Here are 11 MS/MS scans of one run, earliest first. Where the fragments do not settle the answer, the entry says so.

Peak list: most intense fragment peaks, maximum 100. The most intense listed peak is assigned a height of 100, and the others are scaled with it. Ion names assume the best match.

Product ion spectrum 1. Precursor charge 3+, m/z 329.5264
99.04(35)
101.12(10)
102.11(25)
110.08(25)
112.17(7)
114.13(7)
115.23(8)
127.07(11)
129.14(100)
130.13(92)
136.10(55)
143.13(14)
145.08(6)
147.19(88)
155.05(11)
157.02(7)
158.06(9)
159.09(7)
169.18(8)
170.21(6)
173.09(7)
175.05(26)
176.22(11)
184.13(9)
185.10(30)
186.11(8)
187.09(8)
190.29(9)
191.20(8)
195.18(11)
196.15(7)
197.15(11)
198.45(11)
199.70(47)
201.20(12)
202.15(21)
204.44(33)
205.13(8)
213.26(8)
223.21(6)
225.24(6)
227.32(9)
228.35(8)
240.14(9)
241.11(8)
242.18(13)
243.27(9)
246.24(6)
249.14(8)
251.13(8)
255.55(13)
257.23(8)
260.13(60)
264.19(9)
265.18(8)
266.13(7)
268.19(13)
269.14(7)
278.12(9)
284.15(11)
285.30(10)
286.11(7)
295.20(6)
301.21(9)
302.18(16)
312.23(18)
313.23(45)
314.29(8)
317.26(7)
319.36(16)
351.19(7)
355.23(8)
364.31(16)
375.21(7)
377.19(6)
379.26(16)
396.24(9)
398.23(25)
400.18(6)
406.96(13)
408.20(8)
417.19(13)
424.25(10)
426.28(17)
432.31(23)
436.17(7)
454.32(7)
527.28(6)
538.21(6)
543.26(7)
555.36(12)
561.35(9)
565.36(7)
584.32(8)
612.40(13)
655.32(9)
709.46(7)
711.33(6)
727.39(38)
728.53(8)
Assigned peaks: [(129.14, "y1-H2O"), (147.19, "y1"), (185.10, "b1"), (242.18, "y2-H2O"), (260.13, "y2"), (278.12, "b4 2+"), (295.20, "b2-H2O"), (313.23, "b2"), (364.31, "b6 2+"), (375.21, "y3"), (426.28, "b3"), (432.31, "y4"), (555.36, "b4"), (561.35, "y5"), (612.40, "b5"), (727.39, "b6"), (728.53, "b6 13C")]
Putative IDs:
#1 [Formyl]-RKLEGDLK: 70%

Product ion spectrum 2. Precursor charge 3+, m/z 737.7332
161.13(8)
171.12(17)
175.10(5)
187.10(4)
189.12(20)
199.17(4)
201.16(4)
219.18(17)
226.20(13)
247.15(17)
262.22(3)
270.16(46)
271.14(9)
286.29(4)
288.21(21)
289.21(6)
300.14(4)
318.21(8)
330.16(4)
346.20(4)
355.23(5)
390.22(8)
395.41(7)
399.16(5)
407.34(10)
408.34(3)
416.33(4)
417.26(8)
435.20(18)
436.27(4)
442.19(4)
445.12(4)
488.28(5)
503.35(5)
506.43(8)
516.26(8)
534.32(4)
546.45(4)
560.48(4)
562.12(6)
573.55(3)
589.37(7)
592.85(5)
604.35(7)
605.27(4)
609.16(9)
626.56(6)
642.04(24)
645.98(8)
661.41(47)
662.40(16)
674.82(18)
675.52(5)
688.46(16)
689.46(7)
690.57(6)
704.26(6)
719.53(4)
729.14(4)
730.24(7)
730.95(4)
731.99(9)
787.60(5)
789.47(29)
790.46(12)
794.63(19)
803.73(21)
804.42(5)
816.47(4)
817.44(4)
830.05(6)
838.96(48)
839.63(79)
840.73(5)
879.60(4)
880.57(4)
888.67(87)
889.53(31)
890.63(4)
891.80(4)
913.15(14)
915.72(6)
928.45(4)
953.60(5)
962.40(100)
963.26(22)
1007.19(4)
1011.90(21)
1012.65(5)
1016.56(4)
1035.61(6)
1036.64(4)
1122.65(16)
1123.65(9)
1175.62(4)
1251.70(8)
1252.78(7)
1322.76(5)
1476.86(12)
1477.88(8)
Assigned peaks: [(161.13, "a2"), (171.12, "b2-H2O"), (175.10, "y1"), (189.12, "b2"), (262.22, "y2"), (270.16, "b3-H2O"), (288.21, "b3"), (390.22, "y3"), (407.34, "a4 or b8-H2O 2+"), (417.26, "b4-H2O"), (435.20, "b4"), (436.27, "b4 13C"), (503.35, "y4"), (516.26, "b5-H2O"), (534.32, "b5"), (604.35, "y5"), (626.56, "y11 2+"), (642.04, "y17 3+"), (661.41, "y6"), (662.40, "y6 13C"), (674.82, "y18 3+"), (789.47, "y7"), (790.46, "y7 13C"), (794.63, "y14-H2O 2+"), (803.73, "y14 2+"), (838.96, "y15 2+"), (888.67, "y16 2+ or y8"), (962.40, "y17 2+"), (1011.90, "y18 2+"), (1035.61, "y9"), (1036.64, "y9 13C"), (1122.65, "y10"), (1123.65, "y10 13C"), (1175.62, "b11"), (1251.70, "y11"), (1252.78, "y11 13C"), (1322.76, "b12"), (1476.86, "y13"), (1477.88, "y13 13C")]
Putative IDs:
#1 TSVFVAEPKESFVKGTIQSR isolated at M+1: 99%
Modified residues: none; Organism: Homo sapiens

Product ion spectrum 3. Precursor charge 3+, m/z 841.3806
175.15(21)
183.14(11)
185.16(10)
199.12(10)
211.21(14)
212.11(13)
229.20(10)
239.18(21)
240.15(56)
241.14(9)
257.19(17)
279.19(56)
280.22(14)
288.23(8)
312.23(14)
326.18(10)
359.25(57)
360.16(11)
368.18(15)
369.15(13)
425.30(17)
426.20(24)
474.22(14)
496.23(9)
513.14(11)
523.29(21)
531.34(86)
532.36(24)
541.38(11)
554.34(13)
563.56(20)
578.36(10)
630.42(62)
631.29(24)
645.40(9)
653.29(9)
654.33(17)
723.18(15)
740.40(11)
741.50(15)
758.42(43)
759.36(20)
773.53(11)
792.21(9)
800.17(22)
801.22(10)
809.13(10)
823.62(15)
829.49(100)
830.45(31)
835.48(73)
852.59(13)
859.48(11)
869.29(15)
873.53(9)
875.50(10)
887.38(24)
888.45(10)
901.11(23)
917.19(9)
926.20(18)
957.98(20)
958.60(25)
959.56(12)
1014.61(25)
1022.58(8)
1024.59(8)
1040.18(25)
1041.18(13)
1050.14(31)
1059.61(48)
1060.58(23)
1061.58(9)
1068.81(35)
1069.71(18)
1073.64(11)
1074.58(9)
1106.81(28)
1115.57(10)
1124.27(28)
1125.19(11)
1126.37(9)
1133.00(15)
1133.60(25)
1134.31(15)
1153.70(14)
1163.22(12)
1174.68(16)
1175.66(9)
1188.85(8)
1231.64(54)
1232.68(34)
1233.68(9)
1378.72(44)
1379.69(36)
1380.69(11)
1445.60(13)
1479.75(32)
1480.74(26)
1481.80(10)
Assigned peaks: [(175.15, "y1"), (229.20, "a2"), (239.18, "b2-H2O"), (240.15, "b2-NH3"), (257.19, "b2"), (288.23, "y2"), (359.25, "y3"), (360.16, "y3 13C"), (368.18, "b3-H2O"), (426.20, "b4-NH3"), (474.22, "y4"), (523.29, "b5-NH3"), (531.34, "y5"), (532.36, "y5 13C"), (630.42, "y6"), (631.29, "y6 13C"), (653.29, "b6-H2O"), (654.33, "b6-NH3"), (740.40, "y14 2+ or y7-H2O"), (758.42, "y7"), (759.36, "y7 13C"), (773.53, "b14-H2O 2+"), (809.13, "y15 2+"), (829.49, "y8"), (830.45, "y8 13C"), (835.48, "precursor-H2O 3+"), (852.59, "y16 2+"), (873.53, "b16-H2O 2+"), (887.38, "b8-H2O"), (926.20, "y17 2+"), (958.60, "y9"), (959.56, "y9 13C"), (1024.59, "b19 2+"), (1040.18, "y19 2+"), (1059.61, "y10"), (1060.58, "y10 13C"), (1068.81, "y20 2+"), (1115.57, "a10"), (1133.00, "y21 2+"), (1174.68, "y11"), (1175.66, "y11 13C"), (1231.64, "y12"), (1232.68, "y12 13C"), (1378.72, "y13"), (1379.69, "y13 13C"), (1479.75, "y14"), (1480.74, "y14 13C")]
Putative IDs:
#1 QQEGPMFSHTFGDTEAQVGDALR isolated at M+1: 80%

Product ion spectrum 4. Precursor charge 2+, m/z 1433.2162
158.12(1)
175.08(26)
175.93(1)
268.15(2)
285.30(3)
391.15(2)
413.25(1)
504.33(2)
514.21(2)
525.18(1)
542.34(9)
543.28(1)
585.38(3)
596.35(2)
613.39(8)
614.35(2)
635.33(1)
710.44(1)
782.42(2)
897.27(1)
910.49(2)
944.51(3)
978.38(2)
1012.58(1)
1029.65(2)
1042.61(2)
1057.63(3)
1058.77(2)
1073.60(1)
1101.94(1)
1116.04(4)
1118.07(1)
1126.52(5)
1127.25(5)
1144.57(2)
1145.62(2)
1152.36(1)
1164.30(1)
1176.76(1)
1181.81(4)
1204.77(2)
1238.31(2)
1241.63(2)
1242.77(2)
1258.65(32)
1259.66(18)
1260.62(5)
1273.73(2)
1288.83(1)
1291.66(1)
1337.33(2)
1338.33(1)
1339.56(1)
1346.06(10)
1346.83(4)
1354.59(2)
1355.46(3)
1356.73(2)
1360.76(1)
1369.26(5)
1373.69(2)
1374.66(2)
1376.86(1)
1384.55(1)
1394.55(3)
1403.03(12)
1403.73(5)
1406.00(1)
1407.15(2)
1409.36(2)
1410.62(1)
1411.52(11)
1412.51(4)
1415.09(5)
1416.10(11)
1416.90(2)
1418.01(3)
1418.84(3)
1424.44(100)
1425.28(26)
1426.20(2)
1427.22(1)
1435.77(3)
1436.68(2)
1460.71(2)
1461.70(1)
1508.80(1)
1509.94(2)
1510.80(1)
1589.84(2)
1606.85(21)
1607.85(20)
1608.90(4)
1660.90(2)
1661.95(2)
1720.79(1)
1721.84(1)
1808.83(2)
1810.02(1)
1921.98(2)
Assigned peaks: [(175.08, "y1"), (268.15, "b2-NH3"), (285.30, "b2"), (504.33, "y4"), (542.34, "b4"), (543.28, "b4 13C"), (585.38, "a5"), (596.35, "b5-NH3"), (613.39, "b5"), (614.35, "b5 13C"), (782.42, "y6"), (910.49, "y7"), (944.51, "b8"), (1029.65, "a9"), (1057.63, "b9"), (1058.77, "b9 13C"), (1116.04, "b19 2+"), (1126.52, "y9-H2O"), (1127.25, "y19 2+"), (1144.57, "y9"), (1145.62, "y9 13C"), (1346.06, "b23 2+"), (1356.73, "y11-H2O"), (1369.26, "y23 2+"), (1424.44, "precursor-H2O 2+"), (1606.85, "b14"), (1607.85, "b14 13C"), (1808.83, "y15"), (1810.02, "y15 13C")]
Putative IDs:
#1 KRQEAPPHIFSISDN[Deamidated]AYQFMLTDR: 90%
Modified residues: deamidation on N15

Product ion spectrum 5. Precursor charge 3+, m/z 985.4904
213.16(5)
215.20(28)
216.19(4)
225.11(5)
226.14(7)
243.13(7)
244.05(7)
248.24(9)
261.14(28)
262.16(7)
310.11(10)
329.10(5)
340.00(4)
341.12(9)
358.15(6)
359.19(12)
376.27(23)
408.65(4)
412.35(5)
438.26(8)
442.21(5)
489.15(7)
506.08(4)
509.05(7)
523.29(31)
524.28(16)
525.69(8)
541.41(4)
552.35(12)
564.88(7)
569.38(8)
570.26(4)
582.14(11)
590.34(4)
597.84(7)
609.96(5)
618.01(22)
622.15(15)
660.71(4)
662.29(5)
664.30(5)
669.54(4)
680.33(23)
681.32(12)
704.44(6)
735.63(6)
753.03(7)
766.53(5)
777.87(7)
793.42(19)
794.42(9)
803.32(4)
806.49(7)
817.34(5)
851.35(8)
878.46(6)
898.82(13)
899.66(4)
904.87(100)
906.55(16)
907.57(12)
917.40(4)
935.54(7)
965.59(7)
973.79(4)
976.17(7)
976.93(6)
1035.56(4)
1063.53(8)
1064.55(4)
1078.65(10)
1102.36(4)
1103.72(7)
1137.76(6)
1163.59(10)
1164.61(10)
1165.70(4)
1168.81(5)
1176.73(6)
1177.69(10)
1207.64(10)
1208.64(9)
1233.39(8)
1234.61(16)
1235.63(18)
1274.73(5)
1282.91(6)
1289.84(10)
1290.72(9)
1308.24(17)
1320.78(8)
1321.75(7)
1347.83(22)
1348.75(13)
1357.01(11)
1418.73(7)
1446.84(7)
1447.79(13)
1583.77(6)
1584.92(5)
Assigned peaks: none
Putative IDs: no confident match

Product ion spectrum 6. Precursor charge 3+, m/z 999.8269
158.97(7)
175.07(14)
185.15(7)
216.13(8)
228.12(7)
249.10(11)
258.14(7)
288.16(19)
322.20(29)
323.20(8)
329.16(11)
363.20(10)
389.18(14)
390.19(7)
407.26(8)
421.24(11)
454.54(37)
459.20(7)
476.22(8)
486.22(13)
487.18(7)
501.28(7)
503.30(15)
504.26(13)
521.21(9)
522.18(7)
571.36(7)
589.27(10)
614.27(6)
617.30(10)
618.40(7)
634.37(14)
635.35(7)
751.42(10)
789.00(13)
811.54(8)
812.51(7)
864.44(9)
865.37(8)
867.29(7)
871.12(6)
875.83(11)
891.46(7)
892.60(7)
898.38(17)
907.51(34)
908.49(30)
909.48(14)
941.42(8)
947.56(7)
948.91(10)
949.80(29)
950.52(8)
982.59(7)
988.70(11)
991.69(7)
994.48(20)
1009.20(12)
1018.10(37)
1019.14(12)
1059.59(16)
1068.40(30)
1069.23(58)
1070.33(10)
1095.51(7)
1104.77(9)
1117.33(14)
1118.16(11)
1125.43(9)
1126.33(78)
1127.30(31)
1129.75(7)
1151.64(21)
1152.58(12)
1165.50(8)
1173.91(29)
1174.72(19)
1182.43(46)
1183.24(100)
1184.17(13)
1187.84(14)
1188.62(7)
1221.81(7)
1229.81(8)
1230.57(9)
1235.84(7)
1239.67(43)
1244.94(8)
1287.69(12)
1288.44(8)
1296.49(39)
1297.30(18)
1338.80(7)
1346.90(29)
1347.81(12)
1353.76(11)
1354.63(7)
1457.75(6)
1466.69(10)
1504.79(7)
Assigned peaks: none
Putative IDs: unassigned

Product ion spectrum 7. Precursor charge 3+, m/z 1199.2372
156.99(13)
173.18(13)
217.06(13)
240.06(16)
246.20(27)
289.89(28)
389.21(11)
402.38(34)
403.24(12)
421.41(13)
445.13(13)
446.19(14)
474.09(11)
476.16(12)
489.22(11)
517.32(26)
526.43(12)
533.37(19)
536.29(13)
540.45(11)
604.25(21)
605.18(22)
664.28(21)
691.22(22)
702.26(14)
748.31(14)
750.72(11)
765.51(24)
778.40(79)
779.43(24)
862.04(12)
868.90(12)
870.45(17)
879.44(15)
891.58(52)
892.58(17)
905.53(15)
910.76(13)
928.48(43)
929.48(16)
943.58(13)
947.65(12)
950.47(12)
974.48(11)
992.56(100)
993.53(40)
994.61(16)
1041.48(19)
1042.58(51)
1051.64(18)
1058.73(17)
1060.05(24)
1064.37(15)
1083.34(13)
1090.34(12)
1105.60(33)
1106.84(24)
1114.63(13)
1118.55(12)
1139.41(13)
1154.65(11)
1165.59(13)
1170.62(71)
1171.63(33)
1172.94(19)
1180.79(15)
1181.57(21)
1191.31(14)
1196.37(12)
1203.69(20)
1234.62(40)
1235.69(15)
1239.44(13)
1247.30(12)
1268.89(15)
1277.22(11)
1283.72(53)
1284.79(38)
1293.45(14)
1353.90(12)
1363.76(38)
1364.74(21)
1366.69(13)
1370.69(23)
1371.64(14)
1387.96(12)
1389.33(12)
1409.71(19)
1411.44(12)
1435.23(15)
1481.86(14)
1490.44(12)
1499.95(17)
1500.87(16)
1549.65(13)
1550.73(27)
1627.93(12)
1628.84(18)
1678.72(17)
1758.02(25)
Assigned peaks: [(173.18, "y3 2+"), (246.20, "y2"), (402.38, "y4"), (403.24, "y4 13C"), (517.32, "y5"), (536.29, "b5"), (604.25, "y6"), (664.28, "b6"), (765.51, "b7"), (778.40, "y8"), (779.43, "y8 13C"), (891.58, "y9"), (892.58, "y9 13C"), (928.48, "b8"), (929.48, "b8 13C"), (992.56, "y10"), (993.53, "y10 13C"), (1041.48, "b9"), (1105.60, "y11"), (1170.62, "b10"), (1171.63, "b10 13C"), (1234.62, "y12"), (1235.69, "y12 13C"), (1283.72, "b11"), (1284.79, "b11 13C"), (1363.76, "y13"), (1364.74, "y13 13C"), (1370.69, "b12"), (1371.64, "b12 13C"), (1549.65, "y14"), (1627.93, "b14"), (1678.72, "y15")]
Putative IDs:
#1 GLIDHQTYLELSEQEC[Carbamidomethyl]EWEEITISSSDGVVK isolated at M+1: 80%
#2 GLIDHQTYLELSEQ[Deamidated]EC[Carbamidomethyl]EWEEITISSSDGVVK: 5%
Organism: Homo sapiens

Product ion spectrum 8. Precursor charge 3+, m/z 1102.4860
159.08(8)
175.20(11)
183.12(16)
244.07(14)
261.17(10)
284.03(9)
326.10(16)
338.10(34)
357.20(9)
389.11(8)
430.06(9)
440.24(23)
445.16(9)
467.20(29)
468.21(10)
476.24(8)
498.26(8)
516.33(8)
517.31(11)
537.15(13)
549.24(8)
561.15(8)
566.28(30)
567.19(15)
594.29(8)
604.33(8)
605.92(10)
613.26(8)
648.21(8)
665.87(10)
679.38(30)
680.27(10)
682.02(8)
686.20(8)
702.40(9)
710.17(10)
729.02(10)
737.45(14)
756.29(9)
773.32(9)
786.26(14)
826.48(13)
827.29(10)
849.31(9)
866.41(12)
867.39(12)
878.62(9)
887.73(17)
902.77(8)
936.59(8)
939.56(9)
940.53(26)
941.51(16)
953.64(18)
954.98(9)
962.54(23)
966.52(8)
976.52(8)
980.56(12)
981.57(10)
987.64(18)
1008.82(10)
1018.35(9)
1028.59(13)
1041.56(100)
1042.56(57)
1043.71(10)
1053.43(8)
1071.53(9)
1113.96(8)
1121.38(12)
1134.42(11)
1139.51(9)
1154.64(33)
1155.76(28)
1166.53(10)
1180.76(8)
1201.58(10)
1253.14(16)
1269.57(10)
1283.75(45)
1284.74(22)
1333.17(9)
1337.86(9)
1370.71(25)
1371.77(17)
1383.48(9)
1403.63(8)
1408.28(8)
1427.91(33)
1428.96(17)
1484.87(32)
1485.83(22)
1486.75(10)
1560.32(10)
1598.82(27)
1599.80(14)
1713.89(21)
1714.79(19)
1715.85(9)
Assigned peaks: [(159.08, "immonium W"), (175.20, "y1"), (244.07, "b2"), (338.10, "y2"), (467.20, "y3"), (468.21, "y3 13C"), (549.24, "y4-NH3"), (566.28, "y4"), (567.19, "y4 13C"), (679.38, "y5"), (680.27, "y5 13C"), (826.48, "y6"), (849.31, "b5-NH3"), (866.41, "b5"), (940.53, "y7"), (941.51, "y7 13C"), (962.54, "y17 2+"), (1041.56, "y8"), (1042.56, "y8 13C"), (1121.38, "b7-H2O"), (1139.51, "b7"), (1154.64, "y9"), (1155.76, "y9 13C"), (1283.75, "y10"), (1284.74, "y10 13C"), (1370.71, "y11"), (1371.77, "y11 13C"), (1427.91, "y12"), (1428.96, "y12 13C"), (1484.87, "b24 2+ or y13"), (1598.82, "y14"), (1599.80, "y14 13C"), (1713.89, "y15"), (1714.79, "y15 13C")]
Putative IDs:
#1 ENC[Glutathione]TISWENPLDNGGSEITNFIVEYR: 75%

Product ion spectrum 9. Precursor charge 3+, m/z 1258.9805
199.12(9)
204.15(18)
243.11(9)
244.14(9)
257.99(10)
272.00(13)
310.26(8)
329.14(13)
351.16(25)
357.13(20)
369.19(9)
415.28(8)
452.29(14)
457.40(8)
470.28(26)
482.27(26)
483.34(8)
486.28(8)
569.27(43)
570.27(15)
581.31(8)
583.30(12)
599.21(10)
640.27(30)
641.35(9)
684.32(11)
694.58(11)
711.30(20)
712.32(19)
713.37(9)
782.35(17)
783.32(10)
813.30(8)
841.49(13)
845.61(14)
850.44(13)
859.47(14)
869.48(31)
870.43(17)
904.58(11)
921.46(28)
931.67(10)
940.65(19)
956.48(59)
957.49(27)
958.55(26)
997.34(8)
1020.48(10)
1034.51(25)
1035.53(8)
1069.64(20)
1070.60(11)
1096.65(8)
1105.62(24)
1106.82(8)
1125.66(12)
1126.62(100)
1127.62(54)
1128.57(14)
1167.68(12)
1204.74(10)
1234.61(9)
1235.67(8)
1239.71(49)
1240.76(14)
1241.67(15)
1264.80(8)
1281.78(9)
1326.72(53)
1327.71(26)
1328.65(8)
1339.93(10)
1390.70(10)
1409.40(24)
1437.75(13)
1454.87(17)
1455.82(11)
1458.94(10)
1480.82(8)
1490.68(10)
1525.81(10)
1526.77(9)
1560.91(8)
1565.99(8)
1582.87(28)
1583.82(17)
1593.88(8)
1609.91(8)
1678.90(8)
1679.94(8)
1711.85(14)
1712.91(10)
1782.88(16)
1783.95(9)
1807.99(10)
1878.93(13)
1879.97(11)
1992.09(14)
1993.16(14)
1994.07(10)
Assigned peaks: [(199.12, "a2"), (204.15, "y2"), (310.26, "b3-H2O"), (351.16, "y3"), (452.29, "b5-H2O"), (470.28, "b5"), (482.27, "y4"), (483.34, "y4 13C"), (569.27, "y5"), (570.27, "y5 13C"), (583.30, "b6"), (640.27, "y6"), (641.35, "y6 13C"), (711.30, "y7"), (782.35, "y8"), (783.32, "y8 13C"), (841.49, "b8-H2O"), (859.47, "b8"), (869.48, "y9"), (870.43, "y9 13C"), (904.58, "b17 2+"), (956.48, "y10"), (957.49, "y10 13C"), (1069.64, "y11"), (1070.60, "y11 13C"), (1096.65, "b21 2+"), (1126.62, "y12 or b11"), (1239.71, "y13"), (1240.76, "y13 13C"), (1326.72, "y14"), (1327.71, "y14 13C"), (1437.75, "y15-NH3"), (1454.87, "y15"), (1455.82, "y15 13C"), (1525.81, "y16"), (1526.77, "y16 13C"), (1582.87, "y17"), (1583.82, "y17 13C"), (1678.90, "b16"), (1679.94, "b16 13C"), (1711.85, "y18"), (1712.91, "y18 13C"), (1782.88, "y19"), (1783.95, "y19 13C"), (1807.99, "b17"), (1878.93, "b18 or y20-NH3"), (1992.09, "b19"), (1993.16, "b19 13C")]
Putative IDs:
#1 ILTAALEFVPAHGWTAEAIAEGAQSLGLSSAAASMFGK isolated at M+1: 80%

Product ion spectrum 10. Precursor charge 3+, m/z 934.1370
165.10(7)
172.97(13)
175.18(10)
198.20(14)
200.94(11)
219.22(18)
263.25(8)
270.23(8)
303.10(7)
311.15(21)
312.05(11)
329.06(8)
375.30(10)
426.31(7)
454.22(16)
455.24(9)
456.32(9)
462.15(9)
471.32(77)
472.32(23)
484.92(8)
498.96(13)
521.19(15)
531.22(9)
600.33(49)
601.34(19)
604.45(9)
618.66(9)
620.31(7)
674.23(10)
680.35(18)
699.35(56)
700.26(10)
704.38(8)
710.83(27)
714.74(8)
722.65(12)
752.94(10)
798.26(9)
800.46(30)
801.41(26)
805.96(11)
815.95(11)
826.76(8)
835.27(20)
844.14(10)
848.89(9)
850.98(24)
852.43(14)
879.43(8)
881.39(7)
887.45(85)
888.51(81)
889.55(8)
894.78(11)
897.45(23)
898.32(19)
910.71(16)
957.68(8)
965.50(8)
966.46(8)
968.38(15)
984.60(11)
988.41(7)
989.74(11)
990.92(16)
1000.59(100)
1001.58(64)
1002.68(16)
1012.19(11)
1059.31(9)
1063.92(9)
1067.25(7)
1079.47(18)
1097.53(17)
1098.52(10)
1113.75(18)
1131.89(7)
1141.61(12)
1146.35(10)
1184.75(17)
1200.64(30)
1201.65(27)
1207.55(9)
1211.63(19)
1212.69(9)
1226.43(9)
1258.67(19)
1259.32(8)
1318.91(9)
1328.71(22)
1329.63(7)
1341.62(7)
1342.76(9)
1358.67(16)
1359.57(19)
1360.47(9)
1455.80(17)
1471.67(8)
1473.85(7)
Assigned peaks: [(175.18, "y1"), (219.22, "a2"), (303.10, "y2"), (375.30, "b3"), (454.22, "y4-NH3"), (471.32, "y4"), (472.32, "y4 13C"), (484.92, "b9 2+"), (600.33, "y5"), (601.34, "y5 13C"), (620.31, "b6"), (699.35, "y6"), (700.26, "y6 13C"), (800.46, "y7"), (844.14, "b15 2+"), (879.43, "b8-H2O"), (887.45, "y8"), (897.45, "b8"), (968.38, "b9"), (1000.59, "y9"), (1001.58, "y9 13C"), (1079.47, "b10-H2O"), (1097.53, "b10"), (1098.52, "b10 13C"), (1113.75, "y10"), (1200.64, "y11"), (1201.65, "y11 13C"), (1211.63, "b11"), (1212.69, "b11 13C"), (1328.71, "y12"), (1329.63, "y12 13C"), (1358.67, "b12"), (1471.67, "b13")]
Putative IDs:
#1 VFQSSANYAENFIQSIISTVEPAQR isolated at M+1: 75%
#2 VFQSSANYAEN[Deamidated]FIQSIISTVEPAQR: 10%
The 1 Da shift has two readings: isotope or deamidation.
Organism: Homo sapiens

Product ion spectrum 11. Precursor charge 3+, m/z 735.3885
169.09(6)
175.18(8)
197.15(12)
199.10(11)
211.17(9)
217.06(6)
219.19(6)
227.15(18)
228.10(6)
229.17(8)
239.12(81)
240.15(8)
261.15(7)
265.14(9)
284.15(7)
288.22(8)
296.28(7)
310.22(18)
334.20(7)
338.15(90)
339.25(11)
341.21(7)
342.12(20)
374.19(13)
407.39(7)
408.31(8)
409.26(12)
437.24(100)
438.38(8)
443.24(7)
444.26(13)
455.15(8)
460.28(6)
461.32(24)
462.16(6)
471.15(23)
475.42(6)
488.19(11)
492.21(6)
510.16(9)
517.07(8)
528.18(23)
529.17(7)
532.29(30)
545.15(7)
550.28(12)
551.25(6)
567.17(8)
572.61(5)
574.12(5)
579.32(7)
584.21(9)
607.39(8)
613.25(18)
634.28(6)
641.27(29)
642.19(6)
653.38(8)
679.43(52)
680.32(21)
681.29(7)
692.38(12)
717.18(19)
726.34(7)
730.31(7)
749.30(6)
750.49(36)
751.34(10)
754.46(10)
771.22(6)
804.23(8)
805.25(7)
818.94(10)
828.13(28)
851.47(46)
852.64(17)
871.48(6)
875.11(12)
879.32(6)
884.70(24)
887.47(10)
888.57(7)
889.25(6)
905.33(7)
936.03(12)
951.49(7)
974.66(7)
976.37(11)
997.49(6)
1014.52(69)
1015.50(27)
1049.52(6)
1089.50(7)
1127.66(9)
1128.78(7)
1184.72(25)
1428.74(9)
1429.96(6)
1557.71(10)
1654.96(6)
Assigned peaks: [(211.17, "a2"), (239.12, "b2"), (310.22, "a3"), (338.15, "b3"), (374.19, "y3"), (409.26, "a4"), (437.24, "b4"), (438.38, "b4 13C"), (443.24, "y4-H2O"), (444.26, "y4-NH3"), (461.32, "y4"), (462.16, "y4 13C"), (532.29, "y5"), (550.28, "b5"), (551.25, "b5 13C"), (679.43, "y6"), (680.32, "y6 13C"), (750.49, "y7"), (751.34, "y7 13C"), (754.46, "b14-H2O 2+"), (818.94, "y15-H2O 2+"), (828.13, "y15 2+ or b15-H2O 2+"), (851.47, "y8"), (852.64, "y8 13C"), (884.70, "y16 2+"), (997.49, "y9-NH3"), (1014.52, "y9"), (1015.50, "y9 13C"), (1127.66, "y10"), (1128.78, "y10 13C"), (1184.72, "y11"), (1428.74, "y13"), (1557.71, "y14")]
Putative IDs:
#1 [Formyl]-IPVVLPEDEGIYTAFASNIK: 85%
Modified residues: formylation on the N-terminus; Organism: Homo sapiens

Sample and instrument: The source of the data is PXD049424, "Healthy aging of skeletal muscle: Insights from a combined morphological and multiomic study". Source species: Homo sapiens. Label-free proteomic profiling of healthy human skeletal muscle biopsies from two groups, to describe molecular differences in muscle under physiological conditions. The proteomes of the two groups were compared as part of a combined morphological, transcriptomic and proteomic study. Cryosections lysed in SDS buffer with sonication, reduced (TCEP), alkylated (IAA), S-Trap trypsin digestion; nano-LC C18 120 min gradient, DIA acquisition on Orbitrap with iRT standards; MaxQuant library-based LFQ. The sample: material: skeletal muscle biopsy; clinical group: healthy (no neuromuscular disorder); extract: whole tissue protein lysate, tryptic digest. The protease here was trypsin. How were the spectra acquired? On Orbitrap Fusion Lumos, using HCD. Expect fragment mass errors of up to 0.5 m/z.